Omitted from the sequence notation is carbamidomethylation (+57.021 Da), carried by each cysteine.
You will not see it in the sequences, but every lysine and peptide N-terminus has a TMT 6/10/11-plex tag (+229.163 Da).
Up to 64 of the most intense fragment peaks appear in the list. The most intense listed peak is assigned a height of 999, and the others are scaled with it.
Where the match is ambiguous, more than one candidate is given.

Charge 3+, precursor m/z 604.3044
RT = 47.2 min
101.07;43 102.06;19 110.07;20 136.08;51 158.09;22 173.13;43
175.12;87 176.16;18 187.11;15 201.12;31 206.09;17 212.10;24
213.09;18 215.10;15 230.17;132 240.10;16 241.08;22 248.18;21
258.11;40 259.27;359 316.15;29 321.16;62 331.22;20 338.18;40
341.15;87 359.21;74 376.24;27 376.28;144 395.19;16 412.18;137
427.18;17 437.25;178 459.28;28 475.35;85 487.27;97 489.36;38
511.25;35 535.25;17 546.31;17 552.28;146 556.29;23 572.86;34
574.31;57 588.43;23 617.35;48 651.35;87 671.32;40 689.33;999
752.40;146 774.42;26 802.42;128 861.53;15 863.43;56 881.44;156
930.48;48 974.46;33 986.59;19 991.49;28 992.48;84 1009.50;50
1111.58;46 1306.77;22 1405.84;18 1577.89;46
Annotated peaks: 101.07 = imm. Q, 102.06 = imm. E, 136.08 = imm. Y, 158.09 = y1-NH3, 173.13 = internal TV-CO, 175.12 = y1, 187.11 = internal VD-CO, 201.12 = internal TV, 215.10 = internal VD, 230.17 = tag ion, 240.10 = internal QE-H2O, 258.11 = internal QE, 316.15 = internal SDI, 321.16 = y2-NH3, 331.22 = a1, 338.18 = y2, 359.21 = b1, 437.25 = y3, 459.28 = a2, 487.27 = b2, 535.25 = y4-NH3, 546.31 = a3, 552.28 = y4, 556.29 = b3-H2O, 574.31 = b3, 651.35 = y5, 671.32 = b4-H2O, 689.33 = b4, 752.40 = y6, 774.42 = a5, 802.42 = b5, 863.43 = y7-H2O, 881.44 = y7, 930.48 = b6, 991.49 = y8-H2O, 992.48 = y8-NH3, 1009.50 = y8
What it could be:
  EQSDIQETVDVYR	confident, 99%
Mods: only the fixed ones | Molecular formula: C74[13C]4H124N19[15N]O29 | Error: -1.9 ppm | Intensity explained: 69% | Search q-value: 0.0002 | Source protein: Peptide chain release factor 1 (prfA, P45872) | Location: 37-49 | Measured neutral mass: 1809.891 Da | Stretches of unproven order: none

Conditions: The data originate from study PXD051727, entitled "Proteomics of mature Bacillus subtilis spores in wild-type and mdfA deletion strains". Biological source: Bacillus subtilis PY79. Sample conditions: strain: PY79; material: mature spores; extract: high pH reversed-phase peptide fraction; fraction: 1. Peptides were produced with trypsin as the protease. Spectra were acquired on Orbitrap Fusion.